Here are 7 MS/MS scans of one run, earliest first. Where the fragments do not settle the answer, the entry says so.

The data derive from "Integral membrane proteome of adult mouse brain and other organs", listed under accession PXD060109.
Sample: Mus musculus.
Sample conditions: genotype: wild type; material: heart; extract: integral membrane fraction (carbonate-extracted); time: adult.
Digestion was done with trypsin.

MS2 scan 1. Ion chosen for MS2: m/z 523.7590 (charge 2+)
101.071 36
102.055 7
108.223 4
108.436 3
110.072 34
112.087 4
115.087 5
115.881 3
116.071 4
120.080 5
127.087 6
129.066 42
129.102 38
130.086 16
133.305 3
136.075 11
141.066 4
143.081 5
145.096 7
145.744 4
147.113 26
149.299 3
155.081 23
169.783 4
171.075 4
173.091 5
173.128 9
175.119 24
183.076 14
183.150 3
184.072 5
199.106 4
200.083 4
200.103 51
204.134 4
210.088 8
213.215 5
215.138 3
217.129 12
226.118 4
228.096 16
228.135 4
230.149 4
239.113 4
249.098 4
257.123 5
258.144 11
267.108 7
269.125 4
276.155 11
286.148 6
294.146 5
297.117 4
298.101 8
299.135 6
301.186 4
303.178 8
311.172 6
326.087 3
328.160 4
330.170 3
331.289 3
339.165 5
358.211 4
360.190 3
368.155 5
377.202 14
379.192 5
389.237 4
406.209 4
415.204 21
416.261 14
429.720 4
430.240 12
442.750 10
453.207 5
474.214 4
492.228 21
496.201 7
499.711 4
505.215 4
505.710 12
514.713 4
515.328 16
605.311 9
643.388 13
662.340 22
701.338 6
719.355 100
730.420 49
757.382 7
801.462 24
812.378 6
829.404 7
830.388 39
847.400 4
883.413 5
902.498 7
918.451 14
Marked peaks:
147.113	y1
276.155	y2
377.202	y3
492.228	y4
605.311	y5
662.340	y6
719.355	y7
918.451	y9
129.066	b2
200.103	b3
328.160	b4
129.102	y1-H2O
130.086	y1-NH3
258.144	y2-H2O
474.214	y4-H2O
701.338	y7-H2O
829.404	y8-H2O
830.388	y8-NH3
415.204	y8-H2O++
368.155	b5-NH3
101.071	a2
115.087	internal AA-CO
143.081	internal AA
228.135	internal GGL
257.123	internal AQG
Match: GAAQGGLDTT(fo)K (0.85)

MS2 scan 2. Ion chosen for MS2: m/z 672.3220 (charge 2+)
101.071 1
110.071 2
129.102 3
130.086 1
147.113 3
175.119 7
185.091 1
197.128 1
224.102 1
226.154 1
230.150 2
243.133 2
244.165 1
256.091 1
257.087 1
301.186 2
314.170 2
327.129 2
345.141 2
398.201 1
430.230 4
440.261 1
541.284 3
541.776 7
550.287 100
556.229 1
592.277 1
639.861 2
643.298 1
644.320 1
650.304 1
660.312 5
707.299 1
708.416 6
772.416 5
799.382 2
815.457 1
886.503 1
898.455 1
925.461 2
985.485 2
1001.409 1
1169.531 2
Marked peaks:
175.119	y1
660.312	y5
550.287	y9++
1169.531	b10
643.298	y5-NH3
799.382	y6-NH3
898.455	y7-NH3
985.485	y8-NH3
541.284	y9-H2O++
541.776	y9-NH3++
185.091	internal PS
440.261	internal PSVR
101.071	Q immonium
Match: (fo)-TDPSVRPMQER (0.25)

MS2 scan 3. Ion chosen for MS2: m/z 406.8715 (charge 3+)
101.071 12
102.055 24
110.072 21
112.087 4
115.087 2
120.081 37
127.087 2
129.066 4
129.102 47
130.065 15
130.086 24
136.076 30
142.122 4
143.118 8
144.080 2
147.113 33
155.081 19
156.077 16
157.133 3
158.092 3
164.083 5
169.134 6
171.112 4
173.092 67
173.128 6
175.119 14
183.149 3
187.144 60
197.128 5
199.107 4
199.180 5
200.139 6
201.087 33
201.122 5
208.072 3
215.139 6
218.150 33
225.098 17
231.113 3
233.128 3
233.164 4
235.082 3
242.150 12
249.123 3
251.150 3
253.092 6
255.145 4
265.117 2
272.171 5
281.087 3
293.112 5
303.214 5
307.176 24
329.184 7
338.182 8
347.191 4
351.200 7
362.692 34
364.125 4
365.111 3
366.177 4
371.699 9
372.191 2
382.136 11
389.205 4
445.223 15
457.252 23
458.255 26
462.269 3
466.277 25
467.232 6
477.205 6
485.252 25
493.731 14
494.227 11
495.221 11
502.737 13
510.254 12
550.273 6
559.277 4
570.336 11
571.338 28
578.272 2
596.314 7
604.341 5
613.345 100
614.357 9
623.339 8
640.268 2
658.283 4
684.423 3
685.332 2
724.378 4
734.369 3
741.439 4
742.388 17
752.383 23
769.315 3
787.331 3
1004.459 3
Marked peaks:
147.113	y1
218.150	y2
347.191	y3
510.254	y4
623.339	y5
752.383	y6
445.223	y7++
1004.459	y8
502.737	y8++
559.277	y9++
215.139	b2
129.102	y1-H2O
130.086	y1-NH3
200.139	y2-H2O
201.122	y2-NH3
329.184	y3-H2O
734.369	y6-H2O
493.731	y8-H2O++
494.227	y8-NH3++
550.273	y9-H2O++
197.128	b2-H2O
187.144	a2
364.125	internal N(deam)HE-H2O
366.177	internal LN(deam)H
382.136	internal N(deam)HE
495.221	internal LN(deam)HE
102.055	E immonium
110.072	H immonium
136.076	Y immonium
Match: TLN(deam)HEIYEAK (0.99)

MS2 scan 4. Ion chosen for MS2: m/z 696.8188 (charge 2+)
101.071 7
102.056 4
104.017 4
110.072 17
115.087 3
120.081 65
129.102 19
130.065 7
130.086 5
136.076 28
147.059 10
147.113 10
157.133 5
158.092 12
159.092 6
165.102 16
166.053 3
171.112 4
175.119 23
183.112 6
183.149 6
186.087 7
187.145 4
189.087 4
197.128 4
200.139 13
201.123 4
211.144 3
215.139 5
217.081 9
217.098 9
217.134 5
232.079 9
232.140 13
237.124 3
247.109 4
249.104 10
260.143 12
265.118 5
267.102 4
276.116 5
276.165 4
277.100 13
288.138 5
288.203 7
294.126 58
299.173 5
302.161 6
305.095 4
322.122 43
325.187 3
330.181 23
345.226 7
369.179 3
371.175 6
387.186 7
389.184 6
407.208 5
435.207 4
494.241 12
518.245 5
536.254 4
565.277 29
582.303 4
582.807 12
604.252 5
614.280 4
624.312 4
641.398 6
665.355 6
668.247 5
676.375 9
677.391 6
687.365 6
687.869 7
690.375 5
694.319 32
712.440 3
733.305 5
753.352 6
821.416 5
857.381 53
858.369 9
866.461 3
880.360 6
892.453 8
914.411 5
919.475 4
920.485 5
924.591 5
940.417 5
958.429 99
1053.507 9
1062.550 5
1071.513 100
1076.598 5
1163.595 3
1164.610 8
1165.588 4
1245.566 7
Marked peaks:
175.119	y1
276.165	y2
407.208	y3
494.241	y4
565.277	y5
694.319	y6
857.381	y7
958.429	y8
1071.513	y9
1245.566	y10
322.122	b2
435.207	b3
536.254	b4
158.092	y1-NH3
940.417	y8-H2O
1053.507	y9-H2O
614.280	y10-H2O++
518.245	b4-H2O
294.126	a2
187.145	internal LT-CO
197.128	internal LT-H2O
215.139	internal LT
237.124	internal TY-CO
247.109	internal TY-H2O
260.143	internal C(pam)L-CO
265.118	internal TY
288.138	internal C(pam)L
371.175	internal C(pam)LT-H2O
389.184	internal C(pam)LT
102.056	E immonium
120.081	F immonium
136.076	Y immonium
Match: FC(pam)LTYEASMTR (0.90)

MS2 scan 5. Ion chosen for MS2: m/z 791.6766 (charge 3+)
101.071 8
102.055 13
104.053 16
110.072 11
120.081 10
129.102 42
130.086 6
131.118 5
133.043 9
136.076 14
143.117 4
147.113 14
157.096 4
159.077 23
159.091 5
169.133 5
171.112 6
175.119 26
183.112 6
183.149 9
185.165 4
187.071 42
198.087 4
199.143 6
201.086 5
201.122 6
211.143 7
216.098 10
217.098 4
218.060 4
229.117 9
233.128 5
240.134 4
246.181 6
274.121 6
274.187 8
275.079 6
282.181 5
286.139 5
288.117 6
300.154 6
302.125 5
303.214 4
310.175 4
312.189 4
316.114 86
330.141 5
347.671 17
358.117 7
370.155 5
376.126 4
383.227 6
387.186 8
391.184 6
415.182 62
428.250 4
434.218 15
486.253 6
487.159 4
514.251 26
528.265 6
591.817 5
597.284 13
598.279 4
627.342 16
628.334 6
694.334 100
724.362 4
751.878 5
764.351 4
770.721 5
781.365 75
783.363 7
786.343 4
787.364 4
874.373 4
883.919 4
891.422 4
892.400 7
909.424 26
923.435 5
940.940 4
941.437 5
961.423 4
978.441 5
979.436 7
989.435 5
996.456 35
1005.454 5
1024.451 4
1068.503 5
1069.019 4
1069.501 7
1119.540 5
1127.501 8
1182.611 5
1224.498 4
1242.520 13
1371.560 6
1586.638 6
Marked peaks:
175.119	y1
274.187	y2
434.218	y3
597.284	y4
694.334	y5
347.671	y5++
781.365	y6
391.184	y6++
909.424	y7
996.456	y8
1127.501	y9
1242.520	y10
1371.560	y11
187.071	b2
316.114	b3
415.182	b4
514.251	b5
787.364	b7
891.422	y7-H2O
892.400	y7-NH3
978.441	y8-H2O
979.436	y8-NH3
159.077	a2
288.117	a3
387.186	a4
486.253	a5
198.087	internal SQ-H2O
199.143	internal VV
201.086	internal AE
201.122	internal EV-CO
216.098	internal SQ
218.060	internal C(cam)G
229.117	internal EV
274.121	internal LC(cam)
275.079	internal C(cam)GG
300.154	internal AEV
376.126	internal C(cam)GGT
101.071	Q immonium
102.055	E immonium
104.053	M immonium
133.043	C(cam) immonium
136.076	Y immonium
Match: DAEVVLC(cam)GGTES(fo)MSQSPYC(cam)VR (0.90)

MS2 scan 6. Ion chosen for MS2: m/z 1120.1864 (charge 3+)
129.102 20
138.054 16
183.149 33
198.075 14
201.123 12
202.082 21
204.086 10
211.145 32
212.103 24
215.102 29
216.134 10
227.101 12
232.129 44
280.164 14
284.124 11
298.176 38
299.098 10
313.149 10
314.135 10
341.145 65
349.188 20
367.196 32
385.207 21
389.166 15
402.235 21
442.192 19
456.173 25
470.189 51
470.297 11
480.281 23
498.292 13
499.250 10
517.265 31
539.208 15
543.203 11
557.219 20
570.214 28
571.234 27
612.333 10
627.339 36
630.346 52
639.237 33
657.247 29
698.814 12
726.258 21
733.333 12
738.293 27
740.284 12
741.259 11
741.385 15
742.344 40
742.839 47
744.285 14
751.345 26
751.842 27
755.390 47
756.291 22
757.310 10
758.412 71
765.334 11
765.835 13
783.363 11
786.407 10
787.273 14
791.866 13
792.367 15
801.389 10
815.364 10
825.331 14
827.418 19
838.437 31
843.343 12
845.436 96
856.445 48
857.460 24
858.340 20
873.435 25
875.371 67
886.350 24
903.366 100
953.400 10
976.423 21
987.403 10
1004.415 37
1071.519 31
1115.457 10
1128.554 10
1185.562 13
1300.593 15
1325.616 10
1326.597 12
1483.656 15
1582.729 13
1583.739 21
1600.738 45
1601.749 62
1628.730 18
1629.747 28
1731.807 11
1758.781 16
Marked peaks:
232.129	y2
903.366	y8
1004.415	y9
1758.781	y16
216.134	b2
402.235	b4
517.265	b5
630.346	b6
758.412	b7
845.436	b8
1071.519	b10
1128.554	b11
1185.562	b12
1300.593	b13
751.345	b15++
1600.738	b16
215.102	y2-NH3
886.350	y8-NH3
987.403	y9-NH3
1115.457	y10-NH3
385.207	b4-NH3
499.250	b5-H2O
612.333	b6-H2O
741.385	b7-NH3
827.418	b8-H2O
698.814	b14-H2O++
1483.656	b15-H2O
742.344	b15-H2O++
742.839	b15-NH3++
1582.729	b16-H2O
1583.739	b16-NH3
791.866	b16-H2O++
792.367	b16-NH3++
1325.616	b26-NH3++
280.164	internal PLS-H2O
284.124	internal PEG
298.176	internal PLS
313.149	internal QSP
314.135	internal SPE
341.145	internal PNE
389.166	internal SSVD
442.192	internal QSPE
456.173	internal PEGGD
470.189	internal PNEE
498.292	internal PLSSI
570.214	internal PEGGDN
627.339	internal PLSSIE
751.842	b15++ isotope
1601.749	b16 isotope
Match: KSSVDIQSPEGGDNSVPLSSIEQTPNEES(fo)SNV (0.10); KSSVDIQSPEGGDNSVPLSSIEQTPNEESS(fo)NV (0.10); KSSVDIQSPEGGDNSVPLSSIEQT(fo)PNEESSNV (0.10); KSSVDIQSPEGGDNSVPLS(fo)SIEQTPNEESSNV (0.05)
Same sequence; the site is what is uncertain.

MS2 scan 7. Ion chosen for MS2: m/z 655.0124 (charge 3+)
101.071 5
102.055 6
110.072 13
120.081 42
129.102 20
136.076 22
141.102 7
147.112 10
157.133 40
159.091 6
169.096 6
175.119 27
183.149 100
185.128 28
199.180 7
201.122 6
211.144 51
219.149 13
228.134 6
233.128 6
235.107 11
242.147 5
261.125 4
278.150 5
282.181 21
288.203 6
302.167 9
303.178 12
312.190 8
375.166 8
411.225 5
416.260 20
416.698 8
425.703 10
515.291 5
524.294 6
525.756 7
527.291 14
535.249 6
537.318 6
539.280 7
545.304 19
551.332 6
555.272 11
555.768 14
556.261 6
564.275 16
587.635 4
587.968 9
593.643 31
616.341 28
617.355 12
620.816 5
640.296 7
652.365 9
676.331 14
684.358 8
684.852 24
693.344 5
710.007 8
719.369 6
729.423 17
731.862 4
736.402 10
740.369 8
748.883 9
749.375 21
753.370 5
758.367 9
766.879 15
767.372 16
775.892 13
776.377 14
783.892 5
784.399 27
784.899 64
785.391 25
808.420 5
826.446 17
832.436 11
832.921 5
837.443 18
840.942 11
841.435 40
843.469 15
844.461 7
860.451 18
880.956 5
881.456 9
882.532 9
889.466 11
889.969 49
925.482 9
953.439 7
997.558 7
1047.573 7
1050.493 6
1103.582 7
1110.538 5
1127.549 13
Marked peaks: no assignments
Match: unknown